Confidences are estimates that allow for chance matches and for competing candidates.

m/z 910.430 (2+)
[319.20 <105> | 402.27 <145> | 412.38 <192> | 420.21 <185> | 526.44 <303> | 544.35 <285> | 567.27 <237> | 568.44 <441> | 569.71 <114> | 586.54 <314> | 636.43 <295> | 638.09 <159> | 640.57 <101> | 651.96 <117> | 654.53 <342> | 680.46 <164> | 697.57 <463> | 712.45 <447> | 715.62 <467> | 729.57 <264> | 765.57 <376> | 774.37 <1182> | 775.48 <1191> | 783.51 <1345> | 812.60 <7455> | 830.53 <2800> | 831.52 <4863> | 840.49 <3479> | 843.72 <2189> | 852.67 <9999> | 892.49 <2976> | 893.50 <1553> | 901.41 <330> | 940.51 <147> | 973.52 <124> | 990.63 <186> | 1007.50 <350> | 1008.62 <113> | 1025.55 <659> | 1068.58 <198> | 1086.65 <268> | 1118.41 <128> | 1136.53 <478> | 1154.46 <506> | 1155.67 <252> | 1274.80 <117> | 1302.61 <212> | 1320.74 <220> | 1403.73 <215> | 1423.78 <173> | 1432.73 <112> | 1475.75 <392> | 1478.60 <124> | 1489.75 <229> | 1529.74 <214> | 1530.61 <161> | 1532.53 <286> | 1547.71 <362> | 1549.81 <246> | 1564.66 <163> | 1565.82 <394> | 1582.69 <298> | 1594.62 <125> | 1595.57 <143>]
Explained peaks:
319.20 y(3) +GSR
567.27 y(5) +FT
654.53 y(6) +S
1025.55 y(9) +DQQ
1154.46 y(10) +E
712.45 y(12)²⁺ +LR
636.43 y(6)-H2O
1007.50 y(9)-H2O
1136.53 y(10)-H2O
412.38 b(2)-H3PO4
568.44 b(3)-H3PO4
697.57 b(4)-H3PO4
812.60 b(5)-H3PO4
940.51 b(6)-H3PO4
1068.58 b(7)-H3PO4
1302.61 b(9)-H3PO4
1403.73 b(10)-H3PO4
1547.71 b(12)-H3PO4
774.37 b(12)-H3PO4²⁺
892.49 b(5)-H2O or y(8)-H2O
901.41 precursor-H2O²⁺
Assignment: [TMT6plex]-S[Phospho]LREDQQSFTGSR
ID confidence: 85%
Runners-up: [TMT6plex]-SLREDQQS[Phospho]FTGSR, probability 10%
The doubt is over which residue is modified.
Mods: a TMT 6/10/11-plex tag on the N-terminus and phosphorylation on S1; Elemental formula: C69[13C]4H120N22[15N]O29P; Calculated mass: 1818.8464 Da; Bond coverage: 6 of 12; From protein: Linker for activation of T-cells family member 2 (LAT2, Q9GZY6); Position in protein: 44-56; Protein's organism: Homo sapiens

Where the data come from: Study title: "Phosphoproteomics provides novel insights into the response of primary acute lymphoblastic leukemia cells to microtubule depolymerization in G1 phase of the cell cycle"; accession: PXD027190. Organism of origin: Homo sapiens. Conditions of this sample: strain: ALL-5 primary acute lymphoblastic leukemia cells; material: cells (G1 phase, elutriated); health: acute lymphoblastic leukemia; medium: Iscove's Modified Dulbecco's Medium with supplements; extract: phosphopeptide enriched (TiO2 and Fe-NTA). Protease: trypsin. Measured on Orbitrap Fusion Lumos. Fragment masses are of low resolution, good to about 0.5 m/z.